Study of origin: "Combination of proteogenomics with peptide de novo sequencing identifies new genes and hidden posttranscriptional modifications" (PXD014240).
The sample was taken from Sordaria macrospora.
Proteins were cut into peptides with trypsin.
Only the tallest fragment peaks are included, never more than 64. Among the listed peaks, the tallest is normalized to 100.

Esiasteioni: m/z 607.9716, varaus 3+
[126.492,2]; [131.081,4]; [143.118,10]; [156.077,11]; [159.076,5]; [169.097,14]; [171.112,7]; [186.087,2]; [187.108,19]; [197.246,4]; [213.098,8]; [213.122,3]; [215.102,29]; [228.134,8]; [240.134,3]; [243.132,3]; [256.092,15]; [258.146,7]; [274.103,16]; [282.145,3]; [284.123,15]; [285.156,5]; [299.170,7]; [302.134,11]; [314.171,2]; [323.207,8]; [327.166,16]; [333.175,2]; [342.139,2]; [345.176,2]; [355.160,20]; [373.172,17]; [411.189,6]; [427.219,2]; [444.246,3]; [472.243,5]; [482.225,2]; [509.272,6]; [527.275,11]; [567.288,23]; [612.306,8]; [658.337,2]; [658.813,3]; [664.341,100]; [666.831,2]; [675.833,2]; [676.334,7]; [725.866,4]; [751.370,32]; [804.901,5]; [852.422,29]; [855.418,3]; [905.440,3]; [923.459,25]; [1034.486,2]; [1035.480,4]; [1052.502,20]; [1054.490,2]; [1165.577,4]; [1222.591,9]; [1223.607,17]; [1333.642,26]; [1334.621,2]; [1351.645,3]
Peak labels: 156.077 = y1 +H; 213.098 = y2 +G; 342.139 = y3 +E; 567.288 = y5 +PK; 664.341 = y6 +P; 751.370 = y7 +S; 852.422 = y8 +T; 923.459 = y9 +A; 1052.502 = y10 +E; 1165.577 = y11 +L; 1222.591 = y12 +G; 675.833 = y13(2+) +Q; 215.102 = b2 +VD; 302.134 = b3 +S; 373.172 = b4 +A; 472.243 = b5 +V; 905.440 = y9-H2O; 1034.486 = y10-H2O; 1035.480 = y10-NH3; 1333.642 = y13-NH3; 666.831 = y13-H2O(2+); 284.123 = b3-H2O; 355.160 = b4-H2O; 1054.490 = b11-NH3; 187.108 = a2; 345.176 = a4; 444.246 = a5; 131.081 = int(SA-CO); 143.118 = int(AV-CO); 159.076 = int(SA); 171.112 = int(AV); 186.087 = int(QG); 228.134 = int(VQ); 240.134 = int(KE-H2O); 243.132 = int(LE); 256.092 = int(DSA-H2O); 258.146 = int(KE); 274.103 = int(DSA); 282.145 = int(SPP); 285.156 = int(VQG); 299.170 = int(AVQ); 314.171 = int(LEA); 323.207 = int(PPK); 509.272 = int(PPKEG)
First choice: VDSAVQGLEATSPPKEGH (almost certain)
Theoretical neutral mass: 1820.8905 Da
Precursor mass error: +1.4 ppm
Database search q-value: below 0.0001
Protein's organism: Sordaria macrospora
Cleavage: one end was not made by the enzyme